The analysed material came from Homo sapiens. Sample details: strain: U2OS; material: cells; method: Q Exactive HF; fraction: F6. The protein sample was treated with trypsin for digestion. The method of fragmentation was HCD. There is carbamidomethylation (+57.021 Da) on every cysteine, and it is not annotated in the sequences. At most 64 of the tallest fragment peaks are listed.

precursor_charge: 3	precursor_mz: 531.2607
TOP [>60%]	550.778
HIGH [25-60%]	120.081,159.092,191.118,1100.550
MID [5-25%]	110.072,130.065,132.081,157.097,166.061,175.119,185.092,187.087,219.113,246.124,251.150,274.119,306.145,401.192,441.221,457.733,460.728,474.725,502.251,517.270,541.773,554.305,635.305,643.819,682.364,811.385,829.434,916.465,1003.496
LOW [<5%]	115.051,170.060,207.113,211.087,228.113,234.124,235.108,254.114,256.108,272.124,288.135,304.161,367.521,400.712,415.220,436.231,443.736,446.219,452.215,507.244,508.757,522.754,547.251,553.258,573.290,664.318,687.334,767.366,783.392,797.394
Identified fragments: y1 +R (175.119), y2 +E (304.161), y3 +H (441.221), y4 +I (554.305), y5 +Q (682.364), y6 +F (829.434), y6++ (415.220), y7 +S (916.465), y8 +S (1003.496), y8++ (502.251), y9 +P (1100.550), y9++ (550.778), y10++ +W (643.819), y11++ +S (687.334), b2 +AF (219.113), b3 +S (306.145), y9-H2O++ (541.773), y10-NH3++ (635.305), b3-H2O (288.135), a2 (191.118), internal-PS-CO (157.097), internal-PS (185.092), internal-FS-CO (207.113), internal-FS (235.108), internal-SW-CO (246.124), internal-IH (251.150), internal-PSS-H2O (254.114), internal-SW-H2O (256.108), internal-PSS (272.124), internal-SW (274.119), internal-PSSFQ (547.251), imm. H (110.072), imm. F (120.081), imm. W (159.092)
Sequences that fit:
#1 AFSWPSSFQIHER (99%)
Calculated mass: 1590.7579 Da
Precursor error: +1.5 ppm
Precursor neutral mass: 1590.760 Da
Order not shown by the fragments: A1-F2